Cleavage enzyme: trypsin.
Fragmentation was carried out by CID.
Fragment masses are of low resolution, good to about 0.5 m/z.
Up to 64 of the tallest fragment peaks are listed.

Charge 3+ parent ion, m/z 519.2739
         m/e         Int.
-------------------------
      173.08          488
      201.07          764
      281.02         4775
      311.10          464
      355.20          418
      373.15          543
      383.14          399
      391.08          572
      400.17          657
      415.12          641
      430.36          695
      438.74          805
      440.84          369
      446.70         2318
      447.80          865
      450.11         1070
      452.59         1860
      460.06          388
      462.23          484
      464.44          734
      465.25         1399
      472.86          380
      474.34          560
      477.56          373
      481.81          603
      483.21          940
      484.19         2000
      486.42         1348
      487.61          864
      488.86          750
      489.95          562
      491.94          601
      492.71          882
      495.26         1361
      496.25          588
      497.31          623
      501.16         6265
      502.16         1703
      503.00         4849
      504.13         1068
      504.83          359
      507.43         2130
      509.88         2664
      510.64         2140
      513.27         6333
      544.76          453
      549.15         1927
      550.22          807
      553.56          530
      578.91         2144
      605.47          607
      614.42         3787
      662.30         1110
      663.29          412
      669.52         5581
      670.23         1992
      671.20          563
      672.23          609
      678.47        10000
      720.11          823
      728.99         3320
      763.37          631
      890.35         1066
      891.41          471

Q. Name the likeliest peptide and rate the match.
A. VTQAGHQATIVSTDK (99%)

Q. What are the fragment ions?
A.
  173.08 a2
  201.07 b2
  311.10 b3-H2O
  383.14 b4-NH3
  400.17 b4
  438.74 b9-H2O^2+
  450.11 y4
  452.59 y13^3+
  481.81 y9^2+
  486.42 y14^3+
  495.26 b10-H2O^2+
  513.27 parent-H2O^3+
  549.15 y5
  578.91 y11^2+
  614.42 y12^2+
  662.30 y6
  663.29 y6 isotope
  678.47 y13^2+
  728.99 y14^2+
  763.37 y7